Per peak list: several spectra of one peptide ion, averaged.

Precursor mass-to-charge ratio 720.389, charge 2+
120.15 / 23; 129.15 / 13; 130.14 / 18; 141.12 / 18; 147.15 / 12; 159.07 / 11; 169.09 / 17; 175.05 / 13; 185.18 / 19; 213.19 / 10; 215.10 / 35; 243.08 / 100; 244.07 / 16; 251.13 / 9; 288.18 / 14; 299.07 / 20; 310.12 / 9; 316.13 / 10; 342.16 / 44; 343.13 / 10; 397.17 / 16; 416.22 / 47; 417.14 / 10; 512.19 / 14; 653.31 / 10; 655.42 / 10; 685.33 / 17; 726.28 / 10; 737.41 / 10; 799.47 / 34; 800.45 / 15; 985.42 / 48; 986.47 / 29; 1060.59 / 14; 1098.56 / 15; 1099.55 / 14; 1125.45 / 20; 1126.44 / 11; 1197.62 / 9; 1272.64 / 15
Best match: LEVIWGMVDHLK, 99%
Modified residues: none | Calculated monoisotopic mass: 1438.7643 Da | Share of listed intensity explained: 52% | Bonds covered: 7 of 11
Assignments: 129.15 [y1-H2O], 130.14 [y1-NH3], 147.15 [y1], 159.07 [Imm-W], 215.10 [a2], 243.08 [b2], 342.16 [b3], 397.17 [y3], 512.19 [y4], 799.47 [y7], 800.45 [y7+i], 985.42 [y8], 986.47 [y8+i], 1098.56 [y9], 1197.62 [y10]

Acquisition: The sample was prepared from Zea mays. Precursors were fragmented using HCD. Expect fragment mass errors of up to 0.5 m/z.